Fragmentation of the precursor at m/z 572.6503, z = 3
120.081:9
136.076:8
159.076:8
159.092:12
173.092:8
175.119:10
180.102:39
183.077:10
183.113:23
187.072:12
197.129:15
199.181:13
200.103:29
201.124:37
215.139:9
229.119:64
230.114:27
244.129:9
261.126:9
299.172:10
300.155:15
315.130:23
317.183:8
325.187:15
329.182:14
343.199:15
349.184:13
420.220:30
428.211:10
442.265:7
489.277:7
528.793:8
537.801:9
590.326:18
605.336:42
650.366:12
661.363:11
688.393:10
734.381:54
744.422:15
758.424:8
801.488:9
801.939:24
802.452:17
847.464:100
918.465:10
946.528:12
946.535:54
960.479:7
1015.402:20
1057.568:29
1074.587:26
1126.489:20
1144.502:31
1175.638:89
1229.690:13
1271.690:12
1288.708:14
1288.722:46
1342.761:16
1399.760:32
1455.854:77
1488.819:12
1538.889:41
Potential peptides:
- LDAQLTQVLEK[Carbamidomethyl]ASSR (prob. 90%)
Calculated monoisotopic mass: 1714.9214 Da | Error: +4.5 ppm | Explained intensity: 61% | Cleavages seen: 12 of 14 | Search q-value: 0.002 | Observed mass: 1714.929 Da | Order not shown by the fragments: L1-D2
Fragment assignments: {"175.119": "y1", "349.184": "y3", "420.220": "y4", "605.336": "y5", "734.381": "y6", "847.464": "y7", "946.535": "y8", "1074.587": "y9", "537.801": "y9++", "1175.638": "y10", "1288.722": "y11", "744.422": "y13++", "229.119": "b2", "300.155": "b3", "428.211": "b4", "1057.568": "y9-NH3", "528.793": "y9-H2O++", "1271.690": "y11-NH3", "1399.760": "y12-NH3", "201.124": "a2", "159.076": "AS internal", "187.072": "DA internal", "197.129": "LT-H2O internal", "200.103": "AQ internal", "215.139": "LT internal", "230.114": "TQ internal", "315.130": "DAQ internal", "325.187": "QLT-H2O internal", "329.182": "TQV internal", "343.199": "QLT internal", "442.265": "LTQV internal"}

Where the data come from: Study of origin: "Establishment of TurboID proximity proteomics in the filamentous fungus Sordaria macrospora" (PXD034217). Species sampled: Sordaria macrospora. Sample conditions: material: mycelium; medium: Sordaria Westergaard's medium with 50 nM biotin and 40 mg/L arginine; time: 4 days growth; treatment: biotin boost 10 µM, 30 min; extract: biotin affinity purification (Strep-Tactin). Proteolysis was carried out with trypsin. Data were collected on Q Exactive HF. These are deconvoluted peaks, so an ion of higher charge, the precursor included, can appear at its 1+ m/z.